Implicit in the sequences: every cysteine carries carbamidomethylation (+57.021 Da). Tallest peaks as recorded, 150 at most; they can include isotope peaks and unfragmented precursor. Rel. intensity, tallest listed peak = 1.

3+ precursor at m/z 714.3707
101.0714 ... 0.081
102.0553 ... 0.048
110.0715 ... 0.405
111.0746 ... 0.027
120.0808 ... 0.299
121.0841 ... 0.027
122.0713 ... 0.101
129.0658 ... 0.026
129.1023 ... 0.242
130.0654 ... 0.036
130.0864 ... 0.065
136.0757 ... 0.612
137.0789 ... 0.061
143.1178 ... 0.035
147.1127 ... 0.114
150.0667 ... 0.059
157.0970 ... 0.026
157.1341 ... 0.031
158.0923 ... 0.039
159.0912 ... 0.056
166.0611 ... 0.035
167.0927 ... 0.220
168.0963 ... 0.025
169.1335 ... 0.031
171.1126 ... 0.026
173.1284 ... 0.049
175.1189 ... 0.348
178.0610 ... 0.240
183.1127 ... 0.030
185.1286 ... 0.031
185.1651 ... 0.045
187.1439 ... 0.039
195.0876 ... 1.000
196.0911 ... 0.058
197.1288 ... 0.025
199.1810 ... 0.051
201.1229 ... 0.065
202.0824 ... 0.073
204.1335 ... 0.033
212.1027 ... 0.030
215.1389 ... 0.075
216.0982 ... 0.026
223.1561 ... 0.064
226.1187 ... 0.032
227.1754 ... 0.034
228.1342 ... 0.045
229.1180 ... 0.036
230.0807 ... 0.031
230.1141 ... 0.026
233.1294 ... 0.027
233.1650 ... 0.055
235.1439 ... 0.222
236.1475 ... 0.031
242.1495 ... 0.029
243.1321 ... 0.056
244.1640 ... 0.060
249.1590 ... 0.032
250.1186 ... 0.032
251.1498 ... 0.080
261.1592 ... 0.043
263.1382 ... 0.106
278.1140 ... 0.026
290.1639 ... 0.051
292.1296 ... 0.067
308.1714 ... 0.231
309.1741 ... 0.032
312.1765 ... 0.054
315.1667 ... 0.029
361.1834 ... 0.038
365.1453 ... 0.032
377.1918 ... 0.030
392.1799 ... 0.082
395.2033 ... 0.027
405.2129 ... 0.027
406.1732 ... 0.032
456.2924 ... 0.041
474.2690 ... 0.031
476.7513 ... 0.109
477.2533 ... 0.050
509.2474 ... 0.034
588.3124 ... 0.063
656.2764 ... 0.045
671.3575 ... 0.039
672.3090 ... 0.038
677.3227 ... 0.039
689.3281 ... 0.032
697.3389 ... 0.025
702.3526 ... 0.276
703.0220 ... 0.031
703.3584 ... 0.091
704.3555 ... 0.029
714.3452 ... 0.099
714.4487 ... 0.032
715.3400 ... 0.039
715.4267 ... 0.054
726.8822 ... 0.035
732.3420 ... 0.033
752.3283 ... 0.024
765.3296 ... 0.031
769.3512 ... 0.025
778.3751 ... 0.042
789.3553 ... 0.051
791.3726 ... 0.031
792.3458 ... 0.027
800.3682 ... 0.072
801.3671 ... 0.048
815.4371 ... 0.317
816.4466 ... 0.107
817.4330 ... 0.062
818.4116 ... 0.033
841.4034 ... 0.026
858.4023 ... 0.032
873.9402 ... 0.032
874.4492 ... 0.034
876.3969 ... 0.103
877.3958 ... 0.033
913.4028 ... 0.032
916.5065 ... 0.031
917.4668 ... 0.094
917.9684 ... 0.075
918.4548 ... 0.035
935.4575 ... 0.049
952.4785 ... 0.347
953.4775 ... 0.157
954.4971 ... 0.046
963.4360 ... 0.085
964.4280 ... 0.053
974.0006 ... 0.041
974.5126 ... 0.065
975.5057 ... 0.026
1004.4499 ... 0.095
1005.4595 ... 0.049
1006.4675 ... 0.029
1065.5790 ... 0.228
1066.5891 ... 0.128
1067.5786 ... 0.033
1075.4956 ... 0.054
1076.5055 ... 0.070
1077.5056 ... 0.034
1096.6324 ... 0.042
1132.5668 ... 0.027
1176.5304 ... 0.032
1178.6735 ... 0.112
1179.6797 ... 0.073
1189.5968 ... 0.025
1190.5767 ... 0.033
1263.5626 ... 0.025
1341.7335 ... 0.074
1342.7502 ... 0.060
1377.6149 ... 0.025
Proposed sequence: GHLSNYQYLLHLNNLADR [confident, 99%]
Elemental formula: C95H145N29O28; Mass error: +4.1 ppm; Matched intensity: 56%; Protein: Protein FAN (NSMAF, Q92636); Precursor neutral mass: 2140.090 Da
Fragment assignments:
b2	195.09
Imm-Y	136.08
Imm-H	110.07
y1	175.12
y7	815.44
y6	702.35
b3	308.17
y9	1065.58
a2	167.09
y9 iso1	1066.59
y10	1178.67
y8++	476.75
y7 iso1	816.45
y15++	917.47
y6 iso1	703.36
b8	963.44
Imm-Q	101.07
int(HL)	251.15
y15++ iso1	917.97
y11	1341.73
int(SN)	202.08
y10 iso1	1179.68
b7	800.37
b9	1076.51
int(YQ)	292.13
int(LS)	201.12
int(HL-CO)	223.16
y5	588.31
Imm-Y iso1	137.08
b2 iso1	196.09
int(LL-CO)	199.18
b3-H2O	290.16
y8++ iso1	477.25
int(LS-CO)	173.13
b7 iso1	801.37
int(LN)	228.13
y16++	974.00
y1-NH3	158.09
y3	361.18
b6	672.31
y12-NH3++	726.88
b5	509.25
b9 iso1	1077.51
int(LL)	227.18
y14++ iso1	874.45
b3 iso1	309.17
int(NY-CO)	250.12
int(NYQ)	406.17
y14++	873.94
int(SNY)	365.15
y4	474.27
int(LA-CO)	157.13
int(LA)	185.13
b4-H2O	377.19
int(LS-H2O)	183.11
int(LSN)	315.17
y6 iso2	704.36
int(QYL)	405.21
Imm-H iso1	111.07
b4	395.20
int(NY)	278.11
b10	1189.60
a2 iso1	168.10

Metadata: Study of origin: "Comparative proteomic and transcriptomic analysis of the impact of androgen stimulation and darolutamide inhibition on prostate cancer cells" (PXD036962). organism=Homo sapiens. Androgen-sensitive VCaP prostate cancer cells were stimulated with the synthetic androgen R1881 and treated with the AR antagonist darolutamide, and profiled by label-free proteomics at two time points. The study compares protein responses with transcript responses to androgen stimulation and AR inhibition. Recorded for this sample: strain: VCaP; material: prostate cancer cell line. Enzyme: trypsin. Mass spectrometer Q Exactive Plus, fragmentation HCD.